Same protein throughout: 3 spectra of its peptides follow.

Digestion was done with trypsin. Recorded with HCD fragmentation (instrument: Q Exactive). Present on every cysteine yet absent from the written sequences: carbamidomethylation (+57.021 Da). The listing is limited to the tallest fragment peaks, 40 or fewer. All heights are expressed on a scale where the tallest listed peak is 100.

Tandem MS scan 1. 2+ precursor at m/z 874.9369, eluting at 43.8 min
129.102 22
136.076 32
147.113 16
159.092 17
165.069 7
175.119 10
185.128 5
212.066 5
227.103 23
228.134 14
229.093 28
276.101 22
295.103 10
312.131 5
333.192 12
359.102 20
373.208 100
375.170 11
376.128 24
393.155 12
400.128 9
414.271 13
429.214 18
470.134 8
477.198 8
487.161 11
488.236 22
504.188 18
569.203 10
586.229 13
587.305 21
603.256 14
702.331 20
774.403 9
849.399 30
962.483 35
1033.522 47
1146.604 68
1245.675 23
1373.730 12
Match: NNM[Oxidation]QVLALFDVDPEK (fairly confident)
Assignments:
129.102 22 y1-H2O+
136.076 32 none
147.113 16 y1+
159.092 17 none
165.069 7 none
175.119 10 none
185.128 5 int(LA)
212.066 5 b2-NH3+
227.103 23 int(PE)
228.134 14 int(QV)
229.093 28 b2+
276.101 22 int(M[Oxidation]Q)
295.103 10 none
312.131 5 b3-CH4SO+
333.192 12 none
359.102 20 b3-NH3+
373.208 100 y3+
375.170 11 int(M[Oxidation]QV)
376.128 24 b3+
393.155 12 none
400.128 9 none
414.271 13 none
429.214 18 none
470.134 8 none
477.198 8 int(FDVD)
487.161 11 b4-NH3+
488.236 22 y4+
504.188 18 b4+
569.203 10 none
586.229 13 b5-NH3+
587.305 21 y5+
603.256 14 b5+
702.331 20 y6+
774.403 9 none
849.399 30 y7+
962.483 35 y8+
1033.522 47 y9+
1146.604 68 y10+
1245.675 23 y11+
1373.730 12 y12+

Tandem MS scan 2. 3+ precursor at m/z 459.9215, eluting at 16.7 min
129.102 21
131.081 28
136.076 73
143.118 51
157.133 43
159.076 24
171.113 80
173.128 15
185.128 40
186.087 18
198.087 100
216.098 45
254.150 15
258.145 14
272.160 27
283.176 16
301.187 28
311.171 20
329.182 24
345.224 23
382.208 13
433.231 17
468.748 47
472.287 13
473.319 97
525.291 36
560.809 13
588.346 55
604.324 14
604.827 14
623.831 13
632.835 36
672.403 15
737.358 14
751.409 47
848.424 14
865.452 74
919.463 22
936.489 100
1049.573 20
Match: LGSALANYDGLRK (confident)
Assignments:
129.102 21 y1-H2O+
131.081 28 int(SA-CO)
136.076 73 immonium Y
143.118 51 a2+
157.133 43 int(AL-CO)
159.076 24 int(SA)
171.113 80 b2+
173.128 15 none
185.128 40 int(AL)
186.087 18 int(AN)
198.087 100 int(GSA-H2O)
216.098 45 int(GSA)
254.150 15 int(SAL-H2O)
258.145 14 b3+
272.160 27 int(SAL)
283.176 16 none
301.187 28 a4+
311.171 20 b4-H2O+
329.182 24 b4+
345.224 23 none
382.208 13 none
433.231 17 y7++
468.748 47 y8++
472.287 13 none
473.319 97 y4+
525.291 36 y9++
560.809 13 y10++
588.346 55 y5+
604.324 14 y11++
604.827 14 y11++ isotope
623.831 13 y12-H2O++
632.835 36 y12++
672.403 15 none
737.358 14 none
751.409 47 y6+
848.424 14 y7-NH3+
865.452 74 y7+
919.463 22 y8-NH3+
936.489 100 y8+
1049.573 20 y9+

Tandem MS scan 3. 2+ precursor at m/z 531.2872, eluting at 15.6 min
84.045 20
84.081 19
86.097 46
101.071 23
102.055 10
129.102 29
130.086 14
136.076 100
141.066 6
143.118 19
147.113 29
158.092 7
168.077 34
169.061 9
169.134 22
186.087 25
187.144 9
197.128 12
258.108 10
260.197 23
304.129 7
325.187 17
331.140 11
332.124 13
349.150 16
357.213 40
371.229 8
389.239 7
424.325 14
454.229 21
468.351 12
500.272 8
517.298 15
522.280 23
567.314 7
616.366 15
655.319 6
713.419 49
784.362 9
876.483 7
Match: QGYPVQELK (confident)
Assignments:
84.045 20 immonium E-H2O
84.081 19 immonium K-NH3
86.097 46 immonium L/I
101.071 23 a1+
102.055 10 immonium E
129.102 29 y1-H2O+
130.086 14 y1-NH3+
136.076 100 immonium Y
141.066 6 none
143.118 19 none
147.113 29 y1+
158.092 7 a2+
168.077 34 b2-H2O+
169.061 9 b2-NH3+
169.134 22 int(PV-CO)
186.087 25 b2+
187.144 9 none
197.128 12 int(PV)
258.108 10 int(QE)
260.197 23 y2+
304.129 7 none
325.187 17 int(PVQ)
331.140 11 b3-H2O+
332.124 13 b3-NH3+
349.150 16 b3+
357.213 40 y6++
371.229 8 y3-H2O+
389.239 7 y3+
424.325 14 none
454.229 21 int(PVQE)
468.351 12 none
500.272 8 y4-NH3+
517.298 15 y4+
522.280 23 precursor-H2O++
567.314 7 int(PVQEL)
616.366 15 y5+
655.319 6 b6-H2O+
713.419 49 y6+
784.362 9 b7-H2O+
876.483 7 y7+

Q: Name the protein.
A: Redox-sensing transcriptional repressor Rex (rex, B5Y7X4, Coprothermobacter proteolyticus).

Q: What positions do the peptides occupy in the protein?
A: QGYPVQELK (58-66), LGSALANYDGLRK (89-101), NNMQVLALFDVDPEK (102-116).

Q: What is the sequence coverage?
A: Sequence coverage is 18% (37 of 204 residues).